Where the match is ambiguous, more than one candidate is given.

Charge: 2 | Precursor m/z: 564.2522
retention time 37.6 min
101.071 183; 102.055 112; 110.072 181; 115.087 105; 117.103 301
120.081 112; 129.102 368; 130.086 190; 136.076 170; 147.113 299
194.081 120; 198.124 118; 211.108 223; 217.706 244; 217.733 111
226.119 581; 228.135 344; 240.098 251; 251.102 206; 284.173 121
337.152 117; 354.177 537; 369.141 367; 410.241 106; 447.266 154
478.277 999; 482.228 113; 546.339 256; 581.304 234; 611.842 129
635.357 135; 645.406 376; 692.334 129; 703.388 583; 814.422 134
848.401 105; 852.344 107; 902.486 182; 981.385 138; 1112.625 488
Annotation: 102.055 imm(E) | 120.081 imm(F) | 129.102 y1-H2O | 130.086 y1-NH3 | 147.113 y1 | 852.344 b8 | 981.385 b9
Sequence: FGIRCDGCEK (0.60); else something unlisted (0.40)
Measured neutral mass: 1126.490 Da
Probably mixed in: VQPQQPLAQPQPPHK (3+), giving 228.135 b2 | 284.173 y2 | 478.277 y4 | 581.304 b5 | 703.388 y6 | 902.486 y8 | 1112.625 y10

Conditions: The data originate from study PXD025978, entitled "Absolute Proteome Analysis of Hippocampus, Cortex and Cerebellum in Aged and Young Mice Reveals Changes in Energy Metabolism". Source species: Mus musculus. The proteins underwent trypsin digestion. Setup: Q Exactive HF, HCD.